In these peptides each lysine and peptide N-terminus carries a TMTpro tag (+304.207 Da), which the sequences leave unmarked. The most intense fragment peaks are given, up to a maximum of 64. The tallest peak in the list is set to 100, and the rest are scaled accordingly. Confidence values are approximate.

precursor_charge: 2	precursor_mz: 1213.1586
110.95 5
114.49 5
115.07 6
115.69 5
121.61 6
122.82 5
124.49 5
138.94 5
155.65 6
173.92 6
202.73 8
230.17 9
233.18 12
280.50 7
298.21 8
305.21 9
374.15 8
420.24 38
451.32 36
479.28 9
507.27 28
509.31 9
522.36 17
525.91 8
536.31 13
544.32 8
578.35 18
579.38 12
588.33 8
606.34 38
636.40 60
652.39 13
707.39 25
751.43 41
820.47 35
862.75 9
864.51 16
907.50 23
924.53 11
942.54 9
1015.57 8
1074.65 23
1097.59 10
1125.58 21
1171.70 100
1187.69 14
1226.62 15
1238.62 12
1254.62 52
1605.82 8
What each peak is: whole tag (305.21); b1 (420.24); y1 (451.32); a2 (479.28); b2 (507.27); y2 (522.36); internal-PPLID (536.31); a3 (578.35); y3 (579.38); b3-H2O (588.33); b3 (606.34); y4 (636.40); b4 (707.39); y5 (751.43); b5 (820.47); y6 (864.51); b6 (907.50); y8 (1074.65); b7 (1125.58); y9 (1171.70); a8 (1226.62); b8 (1254.62)
What it could be:
* DSVTLSW(+31.99)EPPLIDGGAK (strong, 90%)
Modified residues: dioxidation on W7
Error: -0.3 ppm
Intensity explained: 74%
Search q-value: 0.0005
Protein match: Titin (Ttn, A2ASS6)
Organism: Mus musculus
Observed mass: 2424.303 Da
Residues the ladder does not order: P10-L11

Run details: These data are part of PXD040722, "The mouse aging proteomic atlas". This sample is of Mus musculus origin. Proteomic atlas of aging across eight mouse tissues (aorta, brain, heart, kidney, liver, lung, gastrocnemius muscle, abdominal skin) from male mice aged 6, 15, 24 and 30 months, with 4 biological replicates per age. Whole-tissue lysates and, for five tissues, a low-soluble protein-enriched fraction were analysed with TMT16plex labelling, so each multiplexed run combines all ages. Conditions of this sample: strain: C57BL/6J; genotype: wild type; mixed in run: ages 6, 15, 24 and 30 months. The peptides come from proteins digested with trypsin. The measurements were made on Orbitrap Fusion Lumos.